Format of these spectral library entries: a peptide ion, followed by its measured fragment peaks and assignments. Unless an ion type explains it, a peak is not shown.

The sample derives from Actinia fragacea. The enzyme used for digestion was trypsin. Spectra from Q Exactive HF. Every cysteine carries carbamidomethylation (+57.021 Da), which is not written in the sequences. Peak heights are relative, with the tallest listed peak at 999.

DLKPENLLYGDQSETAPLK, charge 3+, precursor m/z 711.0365
101.071 80 immonium Q
129.102 345 y1-H2O
130.086 101 y1-NH3
136.075 999 immonium Y
147.112 182 y1
183.148 144 int. PL-CO
201.123 157 a2
211.143 115 int. PL
323.134 95 int. PEN-H2O
336.117 74 int. YGD
341.145 75 int. PEN
357.248 569 y3
405.721 80 b7^2+
428.285 188 y4
454.228 107 int. PENL
529.332 110 y5
658.374 116 y6
680.322 89 b6-NH3
697.350 365 b6
745.408 277 y7
793.406 98 b7-NH3
810.432 547 b7
856.433 130 y8-NH3
873.461 87 y8
923.517 354 b8
988.489 111 y9
1027.501 64 y10-H2O
1045.513 501 y10
1208.576 409 y11
Match confidence: very high, 99%

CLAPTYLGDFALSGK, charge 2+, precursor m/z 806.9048
120.080 86 immonium F
129.102 126 y1-H2O
130.086 85 y1-NH3
133.043 72 a1
136.075 143 immonium Y
147.112 108 y1
171.112 103 int. LG
183.112 61 int. LS-H2O
199.106 62 int. PT
201.123 86 int. LS
204.134 78 y2
246.126 999 a2
274.121 736 b2
291.165 138 y3
345.158 787 b3
362.169 110 int. PTY
404.247 70 y4
622.356 118 y6
634.826 165 y12^2+
647.297 67 int. PTYLGD
794.402 376 y8
907.483 318 y9
1070.548 139 y10
1171.594 175 y11
1268.649 661 y12
1339.678 243 y13
Match confidence: very high, 99%

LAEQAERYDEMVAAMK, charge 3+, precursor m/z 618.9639
101.071 114 immonium Q
102.055 137 immonium E
104.053 354 immonium M
129.102 490 y1-H2O
130.086 322 y1-NH3
136.075 999 immonium Y
147.113 674 y1
157.133 917 a2
185.128 726 b2
201.086 170 int. AE
278.153 439 y2
349.190 222 y3
420.225 274 y4
519.294 173 y5
671.807 230 y11^2+
707.326 447 y12^2+
771.357 287 y13^2+
771.857 334 y13^2+ M+1
826.876 108 y14-H2O^2+
835.878 471 y14^2+
836.379 631 y14^2+ M+1
871.396 609 y15^2+
871.898 771 y15^2+ M+1
Match confidence: very high, 99%

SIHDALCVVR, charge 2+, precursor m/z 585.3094
110.071 781 immonium H
133.043 109 immonium C(cam)
173.128 360 a2
175.119 385 y1
201.123 213 b2
251.149 58 int. IH
253.092 282 int. HD
320.171 132 b3-H2O
338.181 120 b3
453.208 60 b4
476.244 82 y8-H2O^2+
485.248 999 y8^2+
524.245 50 b5
533.288 148 y4
541.791 63 y9^2+
646.370 126 y5
717.405 432 y6
832.431 716 y7
969.488 259 y8
Match confidence: very high, 99%